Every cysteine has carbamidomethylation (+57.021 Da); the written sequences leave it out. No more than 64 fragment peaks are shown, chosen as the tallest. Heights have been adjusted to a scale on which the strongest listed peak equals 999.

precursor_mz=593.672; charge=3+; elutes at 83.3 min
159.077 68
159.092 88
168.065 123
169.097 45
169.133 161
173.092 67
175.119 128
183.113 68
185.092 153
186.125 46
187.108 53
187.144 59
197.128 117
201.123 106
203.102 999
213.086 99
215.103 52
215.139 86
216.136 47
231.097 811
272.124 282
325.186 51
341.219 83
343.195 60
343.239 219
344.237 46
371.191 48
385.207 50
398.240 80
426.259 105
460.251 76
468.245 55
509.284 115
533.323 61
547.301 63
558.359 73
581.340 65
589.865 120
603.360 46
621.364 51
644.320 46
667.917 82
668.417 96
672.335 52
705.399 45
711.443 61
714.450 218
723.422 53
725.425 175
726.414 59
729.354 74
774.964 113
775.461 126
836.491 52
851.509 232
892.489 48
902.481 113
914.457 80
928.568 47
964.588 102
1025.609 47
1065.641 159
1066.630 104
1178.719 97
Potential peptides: {"TEVDGVLTLHGVSKPVK": "very high, 99%"}
PTMs: none; Monoisotopic mass: 1777.9938 Da; Explained intensity: 63%; Cleavages seen: 9 of 16; Protein: Polyprenyl-pyrophosphate binding protein (yceI, Q1LJ50); Protein positions: 122-138; Species: Cupriavidus metallidurans; Precursor neutral mass: 1777.994 Da
Fragment assignments: a2 at 203.102 | b2 at 231.097 | internal VDG at 272.124 | y8 at 851.509 | y7 at 714.450 | y14^2 at 725.425 | internal PV-28 at 169.133 | y10 at 1065.641 | y15^2+i at 775.461 | y11^2 at 589.865 | internal PV at 197.128 | y15^2 at 774.964 | y8^2 at 426.259 | y9 at 964.588 | b2-18 at 213.086 | y11 at 1178.719 | y13^2+i at 668.417 | internal LT at 215.139 | y13^2 at 667.917 | y5 at 558.359 | y10^2 at 533.323 | internal LT-28 at 187.144 | internal VS at 187.108 | internal VD at 215.103 | internal DGVL at 385.207 | internal VDGV at 371.191 | internal SK at 216.136 | internal VS-18 at 169.097

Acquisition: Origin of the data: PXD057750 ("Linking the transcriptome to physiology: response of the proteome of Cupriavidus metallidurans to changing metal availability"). This sample is of Cupriavidus metallidurans CH34 origin. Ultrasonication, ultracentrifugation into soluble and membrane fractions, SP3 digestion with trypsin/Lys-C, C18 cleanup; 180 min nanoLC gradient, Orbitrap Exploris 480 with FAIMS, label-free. Enzyme used for proteolysis: trypsin. Spectra were recorded on Orbitrap Exploris 480 using HCD fragmentation.